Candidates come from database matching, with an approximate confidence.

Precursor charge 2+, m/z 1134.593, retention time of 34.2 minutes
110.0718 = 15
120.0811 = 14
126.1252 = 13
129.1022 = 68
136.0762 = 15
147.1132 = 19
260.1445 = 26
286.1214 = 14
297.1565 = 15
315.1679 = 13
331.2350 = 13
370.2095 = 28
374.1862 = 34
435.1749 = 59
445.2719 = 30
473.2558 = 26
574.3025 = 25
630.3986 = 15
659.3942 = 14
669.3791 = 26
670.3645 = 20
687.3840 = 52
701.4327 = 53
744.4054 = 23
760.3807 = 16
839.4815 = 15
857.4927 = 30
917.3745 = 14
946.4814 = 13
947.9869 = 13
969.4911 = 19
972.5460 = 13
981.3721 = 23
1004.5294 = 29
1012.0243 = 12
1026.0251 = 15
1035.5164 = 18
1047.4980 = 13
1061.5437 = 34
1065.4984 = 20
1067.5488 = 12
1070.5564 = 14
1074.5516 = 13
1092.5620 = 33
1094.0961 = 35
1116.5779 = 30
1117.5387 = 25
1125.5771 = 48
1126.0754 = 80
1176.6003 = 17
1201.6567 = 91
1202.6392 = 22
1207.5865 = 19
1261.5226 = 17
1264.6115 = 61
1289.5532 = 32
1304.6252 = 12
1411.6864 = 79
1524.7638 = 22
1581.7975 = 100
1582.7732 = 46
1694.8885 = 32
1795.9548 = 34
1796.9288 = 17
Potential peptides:
1. MKNVTIGLFGDFEDAGKNIAK	0.99
Mods: none
Formula: C101H162N26O31S
Intensity explained: 63%
From protein: Elongation factor Tu, domain 2 (MMP0738, Q6LZ91)
Position in protein: 1-21
Taxon: Methanococcus maripaludis
Neutral mass: 2267.171 Da
Peak assignments: 120.0811 -> imm. F, 129.1022 -> y(1)-H2O, 147.1132 -> y(1), 260.1445 -> b(2), 297.1565 -> int. NVT-H2O, 315.1679 -> int. NVT, 331.2350 -> y(3), 374.1862 -> b(3), 445.2719 -> y(4), 473.2558 -> b(4), 574.3025 -> b(5), 630.3986 -> y(6), 659.3942 -> a(6), 669.3791 -> b(6)-H2O, 670.3645 -> b(6)-NH3, 687.3840 -> b(6), 701.4327 -> y(7), 744.4054 -> b(7), 839.4815 -> b(8)-H2O, 857.4927 -> b(8), 947.9869 -> y(18)²⁺, 969.4911 -> b(18)²⁺, 1026.0251 -> b(19)²⁺, 1061.5437 -> b(20)²⁺, 1074.5516 -> y(10)-H2O, 1092.5620 -> y(10), 1125.5771 -> prec-H2O²⁺, 1126.0754 -> prec-NH3²⁺, 1176.6003 -> b(11), 1207.5865 -> y(11), 1264.6115 -> y(12), 1411.6864 -> y(13), 1524.7638 -> y(14), 1581.7975 -> y(15), 1694.8885 -> y(16), 1795.9548 -> y(17)

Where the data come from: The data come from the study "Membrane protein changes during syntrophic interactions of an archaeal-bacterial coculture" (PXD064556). Organisms in this study: Nitratidesulfovibrio vulgaris str. Hildenborough and Methanococcus maripaludis S2. Sample conditions: treatment: monoculture; material: whole cells; medium: CCMA medium, anaerobic, 37 °C; time: stationary phase. Proteolysis: trypsin. Which instrument and fragmentation? Orbitrap Exploris 480 and HCD.